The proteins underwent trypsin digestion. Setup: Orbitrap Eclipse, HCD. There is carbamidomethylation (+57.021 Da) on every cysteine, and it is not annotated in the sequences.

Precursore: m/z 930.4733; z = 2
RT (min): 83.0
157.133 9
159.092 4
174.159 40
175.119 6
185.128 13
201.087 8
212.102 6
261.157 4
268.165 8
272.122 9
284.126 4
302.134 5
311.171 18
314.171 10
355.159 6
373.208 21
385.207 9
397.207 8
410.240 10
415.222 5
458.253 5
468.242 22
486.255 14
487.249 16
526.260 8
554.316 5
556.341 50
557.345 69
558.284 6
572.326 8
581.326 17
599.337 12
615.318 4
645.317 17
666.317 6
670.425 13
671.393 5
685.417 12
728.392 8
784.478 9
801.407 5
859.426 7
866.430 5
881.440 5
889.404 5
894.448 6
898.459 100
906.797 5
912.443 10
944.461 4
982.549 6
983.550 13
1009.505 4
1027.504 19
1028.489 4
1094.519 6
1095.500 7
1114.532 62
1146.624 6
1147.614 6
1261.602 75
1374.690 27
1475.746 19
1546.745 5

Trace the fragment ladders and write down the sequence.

With a charge of 2+, the precursor at m/z 930.4733 amounts to 1858.932 Da as a neutral molecule.

With water plus a proton (19.018) as the starting point, the y ladder from the C-terminus reads:
y ion 373.208: +354.190 = a gap, left open
y ion 487.249: +114.041 = N
y ion 558.284: +71.035 = A
y ion 645.317: +87.033 = S
y ion 801.407: +156.090 = perhaps R, or G + V (order unknown)
y ion 898.459: +97.052 = P
y ion 1027.504: +129.045 = E
y ion 1114.532: +87.028 = S
y ion 1261.602: +147.070 = F
y ion 1374.690: +113.088 = L/I
y ion 1475.746: +101.056 = T
Beyond the last y ion, up to the whole peptide (MH+): 384.19 = a gap, left open

Reading from the N-terminal end, the b series starts at a proton (1.007):
b2 185.128: +184.121 = perhaps A + L/I (order unknown)
b3 314.171: +129.043 = E
b4 385.207: +71.036 = A
b5 486.255: +101.048 = T
b6 599.337: +113.082 = L/I

These singly charged ions give only part of the sequence: <184.121>EATLFSEP<156.090>SAN<354.190>. L is written for L/I.

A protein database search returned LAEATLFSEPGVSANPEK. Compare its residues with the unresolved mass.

184.121: LA, 184.121 by calculation
156.090: GV, 156.090 by calculation
354.190: PEK, 354.190 by calculation
Total: 1858.931 Da calculated, 1858.932 Da from the precursor.

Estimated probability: 99%
Interpreted peaks: [(373.208, "y3+ +PEK"), (487.249, "y4+ +N"), (558.284, "y5+ +A"), (645.317, "y6+ +S"), (801.407, "y8+ +GV"), (898.459, "y9+ +P"), (1027.504, "y10+ +E"), (1114.532, "y11+ +S"), (1261.602, "y12+ +F"), (1374.690, "y13+ +L"), (1475.746, "y14+ +T"), (185.128, "b2+ +LA"), (314.171, "b3+ +E"), (385.207, "b4+ +A"), (486.255, "b5+ +T"), (599.337, "b6+ +L"), (881.440, "y9-NH3+"), (468.242, "b5-H2O+"), (581.326, "b6-H2O+"), (728.392, "b7-H2O+"), (944.461, "b9-H2O+"), (157.133, "a2+"), (201.087, "int(AE)"), (212.102, "int(NP)"), (261.157, "int(LF)"), (272.122, "int(AEA)"), (284.126, "int(EPG)"), (302.134, "int(EAT)"), (526.260, "int(PGVSAN)")]